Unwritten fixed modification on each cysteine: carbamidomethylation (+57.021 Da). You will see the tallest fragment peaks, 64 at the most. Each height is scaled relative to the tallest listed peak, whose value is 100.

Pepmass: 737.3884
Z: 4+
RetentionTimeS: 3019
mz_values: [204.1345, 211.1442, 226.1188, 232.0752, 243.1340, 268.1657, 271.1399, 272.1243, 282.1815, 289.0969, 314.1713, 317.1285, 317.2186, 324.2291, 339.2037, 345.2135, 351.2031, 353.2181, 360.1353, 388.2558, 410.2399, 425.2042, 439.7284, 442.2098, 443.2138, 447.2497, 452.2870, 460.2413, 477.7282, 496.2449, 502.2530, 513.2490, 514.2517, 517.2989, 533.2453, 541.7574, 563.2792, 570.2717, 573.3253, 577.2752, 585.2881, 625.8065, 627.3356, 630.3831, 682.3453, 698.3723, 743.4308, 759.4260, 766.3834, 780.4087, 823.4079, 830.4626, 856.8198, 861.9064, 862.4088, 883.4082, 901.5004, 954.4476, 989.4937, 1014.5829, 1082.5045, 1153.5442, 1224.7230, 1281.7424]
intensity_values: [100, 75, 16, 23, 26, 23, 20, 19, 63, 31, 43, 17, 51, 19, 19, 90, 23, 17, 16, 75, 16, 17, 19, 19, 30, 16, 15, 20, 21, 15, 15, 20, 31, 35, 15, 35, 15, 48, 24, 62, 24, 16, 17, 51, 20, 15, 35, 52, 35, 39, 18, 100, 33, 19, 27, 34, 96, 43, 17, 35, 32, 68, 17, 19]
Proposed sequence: AQASTHGIGMQAPIACAGPLLAAELEALGK
Posterior probability: 0.99
Mods: only the fixed ones
Precursor error: +4.8 ppm
Explained intensity: 76%
Bond coverage: 19 of 29
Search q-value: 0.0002
Precursor neutral mass: 2945.524 Da
Residues whose order the peaks leave open: A1-A3, S4-I8, A15-A17, P19-L20, G29-K30
Peak labels: 204.1345 y2, 317.2186 y3, 388.2558 y4, 517.2989 y5, 630.3831 y6, 759.4260 y7, 830.4626 y8, 901.5004 y9, 1014.5829 y10, 1224.7230 y12, 1281.7424 y13, 271.1399 b3, 766.3834 b8, 823.4079 b9, 954.4476 b10, 477.7282 b10++, 1082.5045 b11, 541.7574 b11++, 1153.5442 b12, 577.2752 b12++, 625.8065 b13++, 682.3453 b14++, 861.9064 b18++, 533.2453 b11-NH3++, 211.1442 internal PI, 226.1188 internal AGP, 232.0752 internal AC, 243.1340 internal EL, 268.1657 internal GPL, 272.1243 internal AAE, 282.1815 internal API, 289.0969 internal CAG, 314.1713 internal AEL, 317.1285 internal GMQ, 324.2291 internal PLL, 339.2037 internal AGPL, 353.2181 internal APIA, 360.1353 internal ACAG, 410.2399 internal QAPI, 442.2098 internal PIAC, 443.2138 internal AELE, 513.2490 internal PIACA, 570.2717 internal PIACAG, 862.4088 b18++ iso1

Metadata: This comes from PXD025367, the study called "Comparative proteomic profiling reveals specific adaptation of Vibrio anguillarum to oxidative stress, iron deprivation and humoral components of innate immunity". The sample is from Vibrio anguillarum. The study examines how the fish pathogen Vibrio anguillarum adapts its proteome to conditions mimicking vibriosis: growth phase, oxidative stress, iron limitation and exposure to salmon serum (complement). Cell pellets and secretomes were profiled by label-free proteomics. Digestion: trypsin. The instrument in this experiment was Q Exactive; ions were fragmented by HCD.